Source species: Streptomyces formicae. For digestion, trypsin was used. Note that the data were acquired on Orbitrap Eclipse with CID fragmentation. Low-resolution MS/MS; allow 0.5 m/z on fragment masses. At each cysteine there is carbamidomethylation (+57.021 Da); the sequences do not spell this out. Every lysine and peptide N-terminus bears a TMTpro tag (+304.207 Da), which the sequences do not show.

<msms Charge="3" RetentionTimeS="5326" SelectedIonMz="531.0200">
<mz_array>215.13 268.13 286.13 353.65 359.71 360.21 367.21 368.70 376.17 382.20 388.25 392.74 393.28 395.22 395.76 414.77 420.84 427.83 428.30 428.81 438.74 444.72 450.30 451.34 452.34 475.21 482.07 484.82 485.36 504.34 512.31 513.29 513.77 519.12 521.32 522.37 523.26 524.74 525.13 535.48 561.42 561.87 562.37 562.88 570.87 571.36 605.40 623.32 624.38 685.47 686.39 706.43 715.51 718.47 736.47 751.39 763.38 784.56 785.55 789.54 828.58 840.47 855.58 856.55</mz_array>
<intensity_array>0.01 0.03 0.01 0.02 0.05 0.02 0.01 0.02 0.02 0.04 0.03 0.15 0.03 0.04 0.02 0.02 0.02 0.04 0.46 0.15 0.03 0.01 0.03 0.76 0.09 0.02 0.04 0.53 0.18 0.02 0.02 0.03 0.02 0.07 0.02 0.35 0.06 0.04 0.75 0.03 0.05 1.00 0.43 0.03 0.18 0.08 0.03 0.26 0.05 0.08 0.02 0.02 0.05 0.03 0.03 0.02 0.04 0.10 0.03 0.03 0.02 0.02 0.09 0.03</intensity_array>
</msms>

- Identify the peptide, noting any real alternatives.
  GLPIVALTAK
Match confidence: high

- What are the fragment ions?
  392.74 is b5 2+, 428.30 is b6 2+, 451.34 is y1, 452.34 is y1 iso1, 484.82 is b7 2+, 522.37 is y2, 523.26 is y2 iso1, 525.13 is precursor-H2O 3+, 535.48 is b8 2+, 561.87 is b9-H2O 2+, 570.87 is b9 2+, 605.40 is y3-H2O, 623.32 is y3, 624.38 is y3 iso1, 685.47 is b4, 686.39 is b4 iso1, 718.47 is y4-H2O, 736.47 is y4, 784.56 is b5, 785.55 is b5 iso1, 789.54 is y5-H2O, 855.58 is b6, 856.55 is b6 iso1

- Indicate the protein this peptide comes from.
  Circadian input-output histidine kinase CikA (KY5_2675, A0A291Q895), residues 1346 to 1355.

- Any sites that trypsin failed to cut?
  Zero missed sites.